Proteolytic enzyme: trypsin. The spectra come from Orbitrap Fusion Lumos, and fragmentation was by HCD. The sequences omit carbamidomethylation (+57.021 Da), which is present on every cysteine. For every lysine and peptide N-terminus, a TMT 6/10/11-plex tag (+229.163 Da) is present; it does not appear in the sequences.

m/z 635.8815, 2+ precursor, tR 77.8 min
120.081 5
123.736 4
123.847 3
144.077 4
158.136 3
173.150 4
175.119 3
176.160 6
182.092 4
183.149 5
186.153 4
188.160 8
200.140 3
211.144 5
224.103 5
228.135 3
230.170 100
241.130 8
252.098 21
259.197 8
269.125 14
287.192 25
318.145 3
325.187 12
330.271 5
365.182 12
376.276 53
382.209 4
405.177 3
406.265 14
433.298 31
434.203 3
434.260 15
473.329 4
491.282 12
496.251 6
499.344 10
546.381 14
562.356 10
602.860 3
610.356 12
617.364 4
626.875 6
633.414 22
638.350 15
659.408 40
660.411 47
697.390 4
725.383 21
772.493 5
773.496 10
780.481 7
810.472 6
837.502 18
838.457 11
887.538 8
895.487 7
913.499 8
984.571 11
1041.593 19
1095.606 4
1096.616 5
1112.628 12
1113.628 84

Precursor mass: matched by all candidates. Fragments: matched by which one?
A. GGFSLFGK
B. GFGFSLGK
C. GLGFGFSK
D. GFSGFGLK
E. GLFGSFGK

Choose B, GFGFSLGK.

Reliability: near certain
Assigned peaks: tag ion = 230.17 | y1 = 376.28 | y2 = 433.30 | b1 = 287.19 | y4 = 633.41 | b5 = 725.38 | y6 = 837.50 | b2 = 434.26 | b4 = 638.35 | a2 = 406.27 | y3 = 546.38 | b3 = 491.28 | a4 = 610.36 | y7 = 984.57 | a1 = 259.20 | b7 = 895.49 | y5 = 780.48 | precursor-H2O++ = 626.88 | imm F = 120.08 | a5 = 697.39